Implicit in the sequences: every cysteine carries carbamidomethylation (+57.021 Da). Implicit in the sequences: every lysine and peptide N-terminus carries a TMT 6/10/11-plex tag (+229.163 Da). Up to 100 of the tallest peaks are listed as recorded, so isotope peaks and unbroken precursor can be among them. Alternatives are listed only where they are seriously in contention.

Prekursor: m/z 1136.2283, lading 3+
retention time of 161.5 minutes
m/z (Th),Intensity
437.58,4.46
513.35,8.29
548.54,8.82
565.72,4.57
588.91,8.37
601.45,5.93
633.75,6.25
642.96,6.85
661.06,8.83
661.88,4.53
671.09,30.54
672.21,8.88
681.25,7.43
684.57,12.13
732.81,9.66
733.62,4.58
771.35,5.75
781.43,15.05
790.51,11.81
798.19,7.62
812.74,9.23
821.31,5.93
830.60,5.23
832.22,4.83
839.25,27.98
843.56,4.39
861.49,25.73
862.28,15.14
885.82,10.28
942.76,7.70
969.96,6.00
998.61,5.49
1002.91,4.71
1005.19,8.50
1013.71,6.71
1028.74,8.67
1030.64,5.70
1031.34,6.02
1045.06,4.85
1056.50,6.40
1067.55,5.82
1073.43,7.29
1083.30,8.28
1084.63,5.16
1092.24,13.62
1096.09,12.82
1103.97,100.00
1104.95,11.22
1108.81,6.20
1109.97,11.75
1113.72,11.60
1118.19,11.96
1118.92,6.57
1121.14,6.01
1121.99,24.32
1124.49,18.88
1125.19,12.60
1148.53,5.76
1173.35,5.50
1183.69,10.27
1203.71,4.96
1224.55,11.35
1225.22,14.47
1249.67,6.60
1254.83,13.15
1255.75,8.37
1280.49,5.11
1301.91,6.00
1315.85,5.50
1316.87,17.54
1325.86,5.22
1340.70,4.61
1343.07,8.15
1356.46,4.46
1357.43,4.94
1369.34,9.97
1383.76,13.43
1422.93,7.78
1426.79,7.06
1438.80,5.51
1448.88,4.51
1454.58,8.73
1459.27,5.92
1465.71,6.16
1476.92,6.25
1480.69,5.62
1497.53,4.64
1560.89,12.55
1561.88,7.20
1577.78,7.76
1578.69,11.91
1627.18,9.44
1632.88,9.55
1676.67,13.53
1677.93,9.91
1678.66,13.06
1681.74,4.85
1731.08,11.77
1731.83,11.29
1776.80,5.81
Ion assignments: y6 = 861.49; y7 = 1028.74; y13++ = 839.25; b6 = 812.74; b9 = 1113.72; b11 = 1301.91; b14 = 1560.89; b16 = 1731.08; b21++ = 1121.99; y6-H2O = 843.56; y14-H3PO4 = 1677.93; b12-H2O = 1340.70; b12-H2O++ = 671.09; b25-H3PO4++ = 1316.87; precursor-H3PO4+++ = 1103.97
Leading candidate: SPPVAMETASTGMAAVPDALDHS[Phospho]PSSTLK
Estimated confidence: near certain
PTMs: phosphorylation on S23
Chemical formula: C137[13C]8H239N34[15N]2O51PS2
Calculated monoisotopic mass: 3405.6603 Da
Precursor mass error: +0.8 ppm
Backbone bonds with an ion: 8 of 28
Organism: Mus musculus

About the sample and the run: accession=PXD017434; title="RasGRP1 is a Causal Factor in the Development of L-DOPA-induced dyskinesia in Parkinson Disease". Sample organism: Mus musculus. The study asks how striatal RasGRP1 contributes to L-DOPA-induced dyskinesia in a 6-hydroxydopamine lesioned mouse model of Parkinson disease. Striatum from wild type and RasGRP1 knockout mice treated with L-DOPA was analysed by TMT-labelled phosphoproteomics, with both genotypes multiplexed in each plex. Sample conditions: material: striatum; treatment: L-DOPA; extract: phosphopeptide enrichment (Fe-NTA). The protein sample was treated with trypsin for digestion. Fragmentation was carried out by CID, with Orbitrap Fusion as the instrument. Expect fragment mass errors of up to 0.5 m/z.